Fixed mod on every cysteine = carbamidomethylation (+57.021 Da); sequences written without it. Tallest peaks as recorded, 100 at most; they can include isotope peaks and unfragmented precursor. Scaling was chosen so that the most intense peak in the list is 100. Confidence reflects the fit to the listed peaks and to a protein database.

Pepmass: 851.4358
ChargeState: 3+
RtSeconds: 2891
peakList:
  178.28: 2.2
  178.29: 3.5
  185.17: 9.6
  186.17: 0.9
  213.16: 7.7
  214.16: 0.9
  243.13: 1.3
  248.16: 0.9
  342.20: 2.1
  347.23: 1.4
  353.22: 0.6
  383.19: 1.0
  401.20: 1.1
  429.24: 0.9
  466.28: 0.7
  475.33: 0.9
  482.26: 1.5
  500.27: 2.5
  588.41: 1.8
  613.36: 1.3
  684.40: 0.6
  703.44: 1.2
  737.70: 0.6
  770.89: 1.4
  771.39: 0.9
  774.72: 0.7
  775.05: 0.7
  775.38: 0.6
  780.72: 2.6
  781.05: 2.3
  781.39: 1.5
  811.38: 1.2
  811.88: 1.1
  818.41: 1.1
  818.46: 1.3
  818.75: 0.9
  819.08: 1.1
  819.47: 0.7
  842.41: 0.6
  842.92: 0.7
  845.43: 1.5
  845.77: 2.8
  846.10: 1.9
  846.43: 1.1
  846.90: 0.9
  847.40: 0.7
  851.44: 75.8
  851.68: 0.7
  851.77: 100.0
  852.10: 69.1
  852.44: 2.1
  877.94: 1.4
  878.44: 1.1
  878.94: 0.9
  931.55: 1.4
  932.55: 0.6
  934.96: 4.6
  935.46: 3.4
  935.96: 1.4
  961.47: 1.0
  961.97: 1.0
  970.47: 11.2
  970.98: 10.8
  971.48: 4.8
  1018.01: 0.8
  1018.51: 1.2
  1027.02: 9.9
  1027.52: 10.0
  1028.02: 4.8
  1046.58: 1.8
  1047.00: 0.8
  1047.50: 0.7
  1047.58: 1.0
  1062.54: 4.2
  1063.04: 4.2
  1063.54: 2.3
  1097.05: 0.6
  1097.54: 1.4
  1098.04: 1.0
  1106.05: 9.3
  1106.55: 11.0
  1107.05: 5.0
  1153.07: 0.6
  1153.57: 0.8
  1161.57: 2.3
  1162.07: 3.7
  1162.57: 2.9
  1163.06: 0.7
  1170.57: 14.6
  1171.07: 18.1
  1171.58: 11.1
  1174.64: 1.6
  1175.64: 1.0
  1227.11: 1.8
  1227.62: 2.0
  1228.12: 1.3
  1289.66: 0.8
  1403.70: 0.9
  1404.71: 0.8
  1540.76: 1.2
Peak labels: y2 = 248.16 | y3 = 347.23 | y4 = 475.33 | y5 = 588.41 | y6 = 703.44 | y7 = 818.46 | y8 = 931.55 | y8^2 = 466.28 | y9 = 1046.58 | y11 = 1174.64 | y12 = 1289.66 | y13 = 1403.70 | y14 = 1540.76 | y14^2 = 770.89 | y15^2 = 842.41 | y16^2 = 877.94 | y17^2 = 934.96 | y18^2 = 970.47 | y19^2 = 1027.02 | y20^2 = 1062.54 | y21^2 = 1106.05 | y21^3 = 737.70 | y22^2 = 1170.57 | y22^3 = 780.72 | y23^2 = 1227.11 | y23^3 = 818.41 | b2 = 213.16 | b3 = 342.20 | b4 = 429.24 | b5 = 500.27 | b6 = 613.36 | b7 = 684.40 | b16^2 = 811.38 | b22^2 = 1153.07 | y18-H2O^2 = 961.47 | y19-H2O^2 = 1018.01 | y19-NH3^2 = 1018.51 | y21-H2O^2 = 1097.05 | y21-NH3^2 = 1097.54 | y22-H2O^2 = 1161.57 | y22-NH3^2 = 1162.07 | b5-H2O = 482.26 | a2 = 185.17 | precursor-H2O^3 = 845.43 | precursor-NH3^3 = 845.77 | precursor^3 = 851.44 | int LE = 243.13 | int LESA = 401.20 | a2 13C = 186.17 | b2 13C = 214.16 | y14^2 13C = 771.39 | y22^3 13C = 781.05 | y22^3 13C2 = 781.39 | b16^2 13C = 811.88 | y23^3 13C = 818.75 | y23^3 13C2 = 819.08 | y7 13C = 819.47 | y15^2 13C = 842.92 | precursor-NH3^3 13C = 846.10 | precursor-NH3^3 13C2 = 846.43 | precursor^3 13C = 851.77 | precursor^3 13C2 = 852.10 | precursor^3 13C3 = 852.44 | y16^2 13C = 878.44 | y16^2 13C2 = 878.94 | y8 13C = 932.55 | y17^2 13C = 935.46 | y17^2 13C2 = 935.96 | y18-H2O^2 13C = 961.97 | y18^2 13C = 970.98 | y18^2 13C2 = 971.48 | y19^2 13C = 1027.52 | y19^2 13C2 = 1028.02 | y9 13C = 1047.58 | y20^2 13C = 1063.04 | y20^2 13C2 = 1063.54 | y21-NH3^2 13C = 1098.04 | y21^2 13C = 1106.55 | y21^2 13C2 = 1107.05 | b22^2 13C = 1153.57 | y22-NH3^2 13C = 1162.57 | y22-NH3^2 13C2 = 1163.06 | y22^2 13C = 1171.07 | y22^2 13C2 = 1171.58 | y11 13C = 1175.64 | y23^2 13C = 1227.62 | y23^2 13C2 = 1228.12 | y13 13C = 1404.71
Putative peptide: VLESAIANAE[Methyl]HNDGADIDDLKVTK (probable, 90%)
Formula: C108H178N30O41
Calculated mass: 2551.2766 Da
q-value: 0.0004
Protein match: Large ribosomal subunit protein uL22 (rplV, P61177)
Stretches of unproven order: G14-A15, T23-K24

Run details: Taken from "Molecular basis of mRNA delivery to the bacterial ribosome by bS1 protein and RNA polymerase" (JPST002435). The sample comes from Escherichia coli. Experimental condition: fraction: peptide SEC fraction 7. The protease here was trypsin. The instrument was Orbitrap Fusion Lumos, and the fragmentation method was HCD.